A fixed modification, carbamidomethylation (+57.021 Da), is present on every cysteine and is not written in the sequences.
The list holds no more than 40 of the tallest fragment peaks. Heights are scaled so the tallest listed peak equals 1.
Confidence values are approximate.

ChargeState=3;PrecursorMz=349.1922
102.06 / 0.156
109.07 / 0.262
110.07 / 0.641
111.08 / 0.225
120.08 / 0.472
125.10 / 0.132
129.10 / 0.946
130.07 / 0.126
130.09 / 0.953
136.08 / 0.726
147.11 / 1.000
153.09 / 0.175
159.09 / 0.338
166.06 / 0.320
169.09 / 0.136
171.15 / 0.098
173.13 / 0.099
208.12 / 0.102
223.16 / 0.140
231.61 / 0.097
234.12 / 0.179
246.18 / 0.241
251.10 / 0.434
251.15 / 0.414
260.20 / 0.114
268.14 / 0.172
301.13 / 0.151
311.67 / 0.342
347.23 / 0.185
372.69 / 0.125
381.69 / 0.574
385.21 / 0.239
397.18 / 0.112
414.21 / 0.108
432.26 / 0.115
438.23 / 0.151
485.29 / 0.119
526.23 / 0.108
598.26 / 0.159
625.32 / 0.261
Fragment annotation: 147.11 is y1+ +K; 260.20 is y2+ +I; 347.23 is y3+ +S; 625.32 is y5+ +YD; 381.69 is y6++ +H; 438.23 is y7++ +I; 129.10 is y1-H2O+; 130.09 is y1-NH3+; 372.69 is y6-H2O++; 223.16 is internal IH-CO; 251.15 is internal IH; 301.13 is internal HY; 414.21 is internal IHY; 110.07 is imm H; 136.08 is imm Y
Potential peptides:
- [Acetyl]-KIHYDSIK - 90%
PTMs: acetylation on the N-terminus
Chemical formula: C48H76N12O14
Theoretical neutral mass: 1044.5604 Da
Error: -5.4 ppm
Explained intensity: 57%
From protein: Dimethylglycine dehydrogenase, mitochondrial (DMGDH, Q9UI17)
Residues: 107-114
Observed mass: 1044.555 Da
Residues whose order the peaks leave open: Y4-D5

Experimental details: The origin of the sample is Homo sapiens. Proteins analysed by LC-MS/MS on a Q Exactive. Experimental condition: method: Q Exactive, LC-MS/MS. The sample was digested using trypsin. MS2 fragmentation method: HCD.